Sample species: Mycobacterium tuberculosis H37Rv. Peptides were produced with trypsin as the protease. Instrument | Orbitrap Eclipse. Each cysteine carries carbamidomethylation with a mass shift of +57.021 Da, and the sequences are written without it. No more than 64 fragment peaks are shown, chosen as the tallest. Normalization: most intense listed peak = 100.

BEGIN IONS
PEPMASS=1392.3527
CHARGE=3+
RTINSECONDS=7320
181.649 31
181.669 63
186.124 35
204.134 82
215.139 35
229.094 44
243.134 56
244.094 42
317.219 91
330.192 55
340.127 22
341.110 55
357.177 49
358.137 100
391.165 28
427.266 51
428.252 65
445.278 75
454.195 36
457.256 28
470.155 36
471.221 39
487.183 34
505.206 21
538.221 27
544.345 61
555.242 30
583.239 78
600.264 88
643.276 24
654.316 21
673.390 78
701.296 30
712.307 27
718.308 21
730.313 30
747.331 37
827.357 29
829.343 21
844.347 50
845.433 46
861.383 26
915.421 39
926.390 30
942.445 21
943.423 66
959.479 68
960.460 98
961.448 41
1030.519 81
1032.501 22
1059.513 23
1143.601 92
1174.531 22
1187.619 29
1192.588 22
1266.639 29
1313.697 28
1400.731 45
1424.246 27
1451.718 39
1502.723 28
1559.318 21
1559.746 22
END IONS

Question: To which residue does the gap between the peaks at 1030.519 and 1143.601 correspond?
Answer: Subtraction gives 113.082, which matches the residue mass of leucine or isoleucine (L/I) (113.084).

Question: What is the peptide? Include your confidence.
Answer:
1. LENNEFNVVDVGSLNGTYVNREPVDSAVLANGDEVQIGK [0.99]

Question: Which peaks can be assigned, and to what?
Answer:
y2-18: 186.124
y2: 204.134
a2: 215.139
NN internal: 229.094
b2: 243.134
EN internal: 244.094
y3: 317.219
ENN-18 internal: 340.127
b3: 357.177
ENN internal: 358.137
y4-18: 427.266
y4-17: 428.252
y4: 445.278
b4-17: 454.195
b4: 471.221
ENNE internal: 487.183
NNEF internal: 505.206
y5: 544.345
b5-17: 583.239
b5: 600.264
y6: 673.390
b6-17: 730.313
b6: 747.331
b7-17: 844.347
y8: 845.433
b7: 861.383
b8-18: 942.445
b8-17: 943.423
y9: 959.479
y10: 1030.519
b9: 1059.513
y11: 1143.601
b10: 1174.531
y13: 1313.697
y14: 1400.731
y28^2: 1451.718

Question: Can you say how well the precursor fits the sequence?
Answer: Taking 1392.3558 as the calculated m/z, the error equals -2.2 ppm.

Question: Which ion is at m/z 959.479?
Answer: The peak at m/z 959.479 is the ion y9, which here means the last 9 residues (NGDEVQIGK), charge 1+.